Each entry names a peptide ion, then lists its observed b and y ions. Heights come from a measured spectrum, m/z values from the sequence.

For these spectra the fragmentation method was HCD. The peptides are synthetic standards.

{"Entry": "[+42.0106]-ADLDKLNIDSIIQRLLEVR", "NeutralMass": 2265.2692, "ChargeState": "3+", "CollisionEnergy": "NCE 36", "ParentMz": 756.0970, "peak_list": [[175.119, 22.0, "y1"], [229.082, 12.0, "b2"], [274.187, 49.0, "y2"], [342.166, 12.0, "b3"], [403.230, 2.0, "y3"], [457.193, 2.0, "b4"], [516.314, 1.0, "y4"], [570.367, 1.0, "y9²⁺"], [613.883, 100.0, "y10²⁺"], [629.398, 3.0, "y5"], [671.396, 50.0, "y11²⁺"], [698.372, 8.0, "b6"], [727.938, 20.0, "y12²⁺"], [784.960, 50.0, "y13²⁺"], [812.415, 5.0, "b7"], [841.502, 50.0, "y14²⁺"], [905.549, 17.0, "y15²⁺"], [963.063, 23.0, "y16²⁺"], [997.052, 2.0, "b17²⁺"], [1019.605, 2.0, "y17²⁺"], [1040.526, 3.0, "b9"], [1077.118, 1.0, "y18²⁺"], [1226.758, 4.0, "y10"]]}

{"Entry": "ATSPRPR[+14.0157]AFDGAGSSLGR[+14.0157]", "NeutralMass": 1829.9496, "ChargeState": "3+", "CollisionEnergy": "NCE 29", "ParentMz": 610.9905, "peak_list": [[557.294, 6.0, "b10²⁺"], [611.320, 100.0, "y12²⁺"], [718.384, 3.0, "y8"], [821.918, 1.0, "b17²⁺"]]}

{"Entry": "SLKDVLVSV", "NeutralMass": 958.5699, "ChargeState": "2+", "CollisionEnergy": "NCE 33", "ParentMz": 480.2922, "peak_list": [[118.086, 34.0, "y1"], [201.123, 4.0, "b2"], [205.118, 100.0, "y2"], [304.187, 2.0, "y3"], [421.753, 1.0, "b8²⁺"], [444.245, 19.0, "b4"], [543.314, 32.0, "b5"], [656.398, 46.0, "b6"], [755.466, 16.0, "b7"], [759.461, 3.0, "y7"], [842.498, 3.0, "b8"]]}

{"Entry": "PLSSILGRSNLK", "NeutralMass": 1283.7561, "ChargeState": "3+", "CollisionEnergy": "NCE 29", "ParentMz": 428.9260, "peak_list": [[147.113, 16.0, "y1"], [211.144, 15.0, "b2"], [260.197, 4.0, "y2"], [298.176, 4.0, "b3"], [337.701, 1.0, "y6²⁺"], [374.240, 1.0, "y3"], [385.208, 2.0, "b4"], [394.243, 6.0, "y7²⁺"], [450.785, 12.0, "y8²⁺"], [461.272, 2.0, "y4"], [494.301, 17.0, "y9²⁺"], [498.292, 2.0, "b5"], [513.291, 4.0, "b10²⁺"], [537.817, 100.0, "y10²⁺"], [594.359, 54.0, "y11²⁺"], [617.373, 1.0, "y5"], [674.394, 28.0, "y6"], [787.478, 33.0, "y7"], [900.562, 13.0, "y8"], [987.595, 7.0, "y9"], [1025.574, 2.0, "b10"], [1074.627, 5.0, "y10"]]}

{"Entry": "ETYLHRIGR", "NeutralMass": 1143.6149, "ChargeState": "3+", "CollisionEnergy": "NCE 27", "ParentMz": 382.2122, "peak_list": [[175.119, 5.0, "y1"], [231.098, 2.0, "b2"], [232.140, 3.0, "y2"], [251.166, 20.0, "y4²⁺"], [319.696, 100.0, "y5²⁺"], [345.224, 7.0, "y3"], [376.238, 59.0, "y6²⁺"], [457.770, 86.0, "y7²⁺"], [508.293, 27.0, "y8²⁺"]]}

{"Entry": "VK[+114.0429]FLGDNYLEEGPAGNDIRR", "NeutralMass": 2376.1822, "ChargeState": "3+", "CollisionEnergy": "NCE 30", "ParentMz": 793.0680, "peak_list": [[175.119, 4.0, "y1"], [222.656, 2.0, "y3²⁺"], [342.214, 8.0, "b2"], [444.304, 4.0, "y3"], [449.746, 1.0, "y8²⁺"], [478.257, 7.0, "y9²⁺"], [489.282, 6.0, "b3"], [542.778, 4.0, "y10²⁺"], [602.366, 2.0, "b4"], [607.300, 2.0, "y11²⁺"], [663.842, 2.0, "y12²⁺"], [745.373, 3.0, "y13²⁺"], [802.395, 21.0, "y14²⁺"], [859.908, 6.0, "y15²⁺"], [888.419, 43.0, "y16²⁺"], [944.961, 41.0, "y17²⁺"], [955.507, 3.0, "y9"], [1018.495, 100.0, "y18²⁺"], [1084.549, 1.0, "y10"], [1139.564, 5.0, "y19²⁺"]]}

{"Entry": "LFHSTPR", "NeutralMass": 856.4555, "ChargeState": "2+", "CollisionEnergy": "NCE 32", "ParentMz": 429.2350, "peak_list": [[175.119, 5.0, "y1"], [261.160, 3.0, "b2"], [272.172, 6.0, "y2"], [299.159, 100.0, "y5²⁺"], [372.693, 19.0, "y6²⁺"], [373.219, 6.0, "y3"], [398.219, 10.0, "b3"], [460.251, 77.0, "y4"], [597.310, 52.0, "y5"], [744.379, 8.0, "y6"]]}